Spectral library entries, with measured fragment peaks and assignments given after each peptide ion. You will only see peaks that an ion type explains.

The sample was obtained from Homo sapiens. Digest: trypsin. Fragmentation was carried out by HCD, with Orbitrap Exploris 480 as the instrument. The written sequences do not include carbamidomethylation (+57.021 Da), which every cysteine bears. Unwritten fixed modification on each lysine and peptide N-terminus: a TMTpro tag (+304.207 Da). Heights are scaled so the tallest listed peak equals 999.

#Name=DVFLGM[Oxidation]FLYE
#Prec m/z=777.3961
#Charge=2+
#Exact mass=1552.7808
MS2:
  120.080		707 imm. F
  136.075		528 imm. Y
  148.060		56 y1
  171.112		26 int. LG
  205.064		112 int. GM[Oxidation]
  233.164		58 int. FL-CO
  249.159		94 int. LY-CO
  261.159		29 int. FL
  267.116		50 int. M[Oxidation]F-CO
  277.154		37 int. LY
  295.110		25 int. M[Oxidation]F
  305.214		30 cleaved tag
  311.123		208 y2
  318.148		55 int. LGM[Oxidation]
  352.132		44 int. GM[Oxidation]F
  420.240		142 b1
  465.216		17 int. FLGM[Oxidation]
  491.313		37 a2
  519.309		227 b2
  638.382		64 a3
  648.366		22 b3-H2O
  666.377		795 b3
  751.466		50 a4
  779.460		374 b4
  836.482		999 b5
  919.518		173 b6-CH4SO
  983.517		534 b6
  1066.588		65 b7-CH4SO
  1102.592		55 a7
  1130.585		103 b7
  1179.670		17 b8-CH4SO
  1243.671		18 b8
$$$$
How sure: firm

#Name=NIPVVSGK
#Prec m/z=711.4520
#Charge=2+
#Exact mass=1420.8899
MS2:
  169.133		36 int. PV-CO
  197.128		35 int. PV
  296.196		23 int. PVV
  305.214		107 cleaved tag
  383.228		14 int. PVVS
  391.262		73 a1
  419.256		923 b1
  451.319		116 y1
  504.345		397 a2
  508.340		181 y2
  532.340		671 b2
  577.363		16 y3-H2O
  595.372		386 y3
  629.392		39 b3
  694.441		281 y4
  700.466		61 a4
  702.938		46 p-NH3^2
  728.461		239 b4
  793.508		57 y5
  799.534		29 a5
  827.529		179 b5
  872.548		26 y6-H2O
  890.561		999 y6
  914.561		61 b6
  971.581		25 b7
  1003.645		103 y7
$$$$
How sure: firm

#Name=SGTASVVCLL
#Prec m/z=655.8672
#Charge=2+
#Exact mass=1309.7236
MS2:
  159.113		26 int. SV-CO
  169.097		30 int. SV-H2O
  187.108		29 int. SV
  232.111		34 int. VC-CO
  245.186		133 y2
  246.127		385 int. CL-CO
  260.106		110 int. VC
  274.121		144 int. CL
  305.214		42 cleaved tag
  387.205		25 y3-H2O
  392.246		67 b1
  405.215		54 y3
  449.267		41 b2
  532.305		46 b3-H2O
  550.315		158 b3
  593.358		22 a4
  603.339		30 b4-H2O
  621.351		326 b4
  680.390		55 a5
  708.383		999 b5
  779.457		181 a6
  789.440		310 b6-H2O
  807.451		759 b6
  878.520		31 a7
  906.519		431 b7
  1038.556		45 a8
  1066.553		47 b8
$$$$
How sure: firm

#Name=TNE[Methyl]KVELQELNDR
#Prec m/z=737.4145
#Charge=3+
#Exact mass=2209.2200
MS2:
  158.092		84 y1-NH3
  175.119		999 y1
  305.214		404 cleaved tag
  404.188		64 y3
  406.261		117 b1
  517.271		212 y4
  520.303		66 b2
  548.336		149 b4^2
  597.869		107 b5^2
  646.314		97 y5
  662.390		253 b6^2
  718.934		115 b7^2
  731.738		161 p-NH3^3
  774.372		107 y6
  782.959		77 b8^2
  847.483		129 b9^2
  887.457		280 y7
  902.988		62 y12^2
  903.487		89 y12^2 isotope
  1016.494		218 y8
  1018.552		208 b12^2
  1115.569		161 y9
$$$$
How sure: good